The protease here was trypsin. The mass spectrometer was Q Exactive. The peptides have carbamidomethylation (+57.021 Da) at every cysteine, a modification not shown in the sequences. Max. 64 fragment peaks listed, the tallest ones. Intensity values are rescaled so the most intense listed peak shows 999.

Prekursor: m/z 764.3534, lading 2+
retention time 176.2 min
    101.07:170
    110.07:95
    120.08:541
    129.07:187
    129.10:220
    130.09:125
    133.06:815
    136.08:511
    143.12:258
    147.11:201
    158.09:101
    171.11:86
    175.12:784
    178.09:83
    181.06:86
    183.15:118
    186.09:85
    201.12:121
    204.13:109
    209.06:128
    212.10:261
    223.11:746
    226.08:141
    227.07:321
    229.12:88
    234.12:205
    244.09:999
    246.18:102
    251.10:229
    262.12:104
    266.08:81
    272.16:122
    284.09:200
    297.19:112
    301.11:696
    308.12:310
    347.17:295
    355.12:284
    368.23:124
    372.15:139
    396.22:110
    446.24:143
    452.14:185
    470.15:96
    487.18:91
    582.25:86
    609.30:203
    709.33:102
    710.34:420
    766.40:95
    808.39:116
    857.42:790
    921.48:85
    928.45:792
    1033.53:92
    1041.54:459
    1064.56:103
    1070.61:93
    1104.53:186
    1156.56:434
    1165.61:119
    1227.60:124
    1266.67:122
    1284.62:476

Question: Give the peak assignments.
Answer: 175.12 = y(1) +R; 347.17 = y(3) +GD; 446.24 = y(4) +V; 609.30 = y(5) +Y; 710.34 = y(6) +T; 857.42 = y(7) +F; 928.45 = y(8) +A; 1041.54 = y(9) +L; 1156.56 = y(10) +D; 1227.60 = y(11) +A; 1284.62 = y(12) +G; 244.09 = b(2) +DQ; 301.11 = b(3) +G; 372.15 = b(4) +A; 487.18 = b(5) +D; 158.09 = y(1)-NH3; 226.08 = b(2)-H2O; 227.07 = b(2)-NH3; 284.09 = b(3)-NH3; 355.12 = b(4)-NH3; 470.15 = b(5)-NH3; 582.25 = b(6)-H2O; 129.07 = int GA; 186.09 = int QG; 201.12 = int DL-CO; 229.12 = int DL; 101.07 = imm. Q; 120.08 = imm. F; 136.08 = imm. Y

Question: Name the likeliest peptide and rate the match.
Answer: DQGADLAFTYVGDR
Match probability: 99%

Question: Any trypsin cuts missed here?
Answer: Missed cleavages: none.

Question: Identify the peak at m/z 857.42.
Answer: mz=857.42; ion=y(7); description=the last 7 residues (FTYVGDR), charge 1+

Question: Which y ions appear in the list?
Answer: y1, y3, y4, y5, y6, y7, y8, y9, y10, y11 and y12.

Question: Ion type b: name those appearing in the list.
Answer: b2, b3, b4 and b5.